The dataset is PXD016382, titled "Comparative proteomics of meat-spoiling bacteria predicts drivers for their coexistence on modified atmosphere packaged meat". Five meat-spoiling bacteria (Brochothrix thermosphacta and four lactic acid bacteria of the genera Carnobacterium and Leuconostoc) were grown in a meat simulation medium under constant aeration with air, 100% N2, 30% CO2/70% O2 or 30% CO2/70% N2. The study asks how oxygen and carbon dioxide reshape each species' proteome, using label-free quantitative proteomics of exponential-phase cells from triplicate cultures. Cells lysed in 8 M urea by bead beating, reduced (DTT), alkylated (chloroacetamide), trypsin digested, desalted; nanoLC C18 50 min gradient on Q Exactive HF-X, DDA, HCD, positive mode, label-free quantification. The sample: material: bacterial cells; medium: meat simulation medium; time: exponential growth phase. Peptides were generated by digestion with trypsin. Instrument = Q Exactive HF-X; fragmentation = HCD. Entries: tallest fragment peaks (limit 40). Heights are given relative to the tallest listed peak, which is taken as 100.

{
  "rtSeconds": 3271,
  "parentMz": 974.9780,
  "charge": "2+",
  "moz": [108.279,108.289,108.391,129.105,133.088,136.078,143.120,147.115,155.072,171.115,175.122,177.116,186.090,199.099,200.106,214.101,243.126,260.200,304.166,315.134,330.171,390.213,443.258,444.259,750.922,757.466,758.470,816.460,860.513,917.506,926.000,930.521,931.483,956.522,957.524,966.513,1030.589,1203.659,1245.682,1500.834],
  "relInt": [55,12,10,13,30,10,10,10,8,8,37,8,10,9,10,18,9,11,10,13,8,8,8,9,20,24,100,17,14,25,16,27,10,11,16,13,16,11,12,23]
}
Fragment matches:
129.105 y1-H2O+
143.120 a2+
147.115 y1+
171.115 b2+
260.200 y2+
816.460 y8+
917.506 y9+
1030.589 y10+
1245.682 y12+
Peptide call: GIEC(+57.02)DESQLTGEADAILK
Reliability: highly likely, 90%
Mods: carbamidomethylation on C4
Bond coverage: 7 of 17
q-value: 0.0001
Observed mass: 1947.941 Da
Residues whose order the peaks leave open: G1-I2, E3-E6, S7-Q8, G11-I16